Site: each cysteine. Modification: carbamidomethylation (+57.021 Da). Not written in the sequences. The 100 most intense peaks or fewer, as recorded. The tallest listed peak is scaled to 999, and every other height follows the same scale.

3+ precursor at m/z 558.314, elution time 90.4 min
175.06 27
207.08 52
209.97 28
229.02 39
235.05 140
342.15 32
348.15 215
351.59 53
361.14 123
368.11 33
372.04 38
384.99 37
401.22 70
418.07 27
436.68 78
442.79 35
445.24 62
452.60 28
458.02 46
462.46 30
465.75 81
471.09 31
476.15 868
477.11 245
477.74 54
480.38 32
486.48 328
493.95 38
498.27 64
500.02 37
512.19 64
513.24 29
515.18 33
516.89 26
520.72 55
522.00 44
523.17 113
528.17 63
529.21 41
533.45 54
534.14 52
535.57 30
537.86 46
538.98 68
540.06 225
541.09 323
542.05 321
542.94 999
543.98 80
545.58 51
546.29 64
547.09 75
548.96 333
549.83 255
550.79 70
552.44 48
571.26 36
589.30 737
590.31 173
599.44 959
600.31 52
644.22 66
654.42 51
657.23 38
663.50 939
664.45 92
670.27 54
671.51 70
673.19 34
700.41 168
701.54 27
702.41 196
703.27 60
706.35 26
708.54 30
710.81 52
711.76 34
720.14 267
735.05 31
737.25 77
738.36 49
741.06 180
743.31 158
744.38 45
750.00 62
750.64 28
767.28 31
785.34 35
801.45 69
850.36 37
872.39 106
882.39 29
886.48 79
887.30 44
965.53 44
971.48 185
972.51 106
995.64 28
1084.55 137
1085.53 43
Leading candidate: AYIPQAVEVLLDSVR
Confidence in the match: very high
Could also be: none
Formula: C76H125N19O23; Intensity explained: 63%; Bond coverage: 12 of 14; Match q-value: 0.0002; Precursor neutral mass: 1671.920 Da; Order taken from the database: A1-Y2, Q5-A6
Labelled peaks: 175.06 = y1, 207.08 = a2, 235.05 = b2, 348.15 = b3, 361.14 = y3, 401.22 = y7++, 445.24 = b4, 465.75 = y8++, 476.15 = y4, 477.11 = y4 iso1, 486.48 = b9++, 542.94 = b10++, 571.26 = y5-H2O, 589.30 = y5, 590.31 = y5 iso1, 599.44 = b11++, 644.22 = b6, 663.50 = y12++, 700.41 = b13++, 702.41 = y6, 703.27 = y6 iso1, 720.14 = y13++, 741.06 = b14-H2O++, 743.31 = b7, 744.38 = b7 iso1, 872.39 = b8, 971.48 = b9, 972.51 = b9 iso1, 1084.55 = b10, 1085.53 = b10 iso1

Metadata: The protease here was trypsin. The technique used to fragment the peptides was CID. The fragment scans are low resolution (about ±0.5 m/z).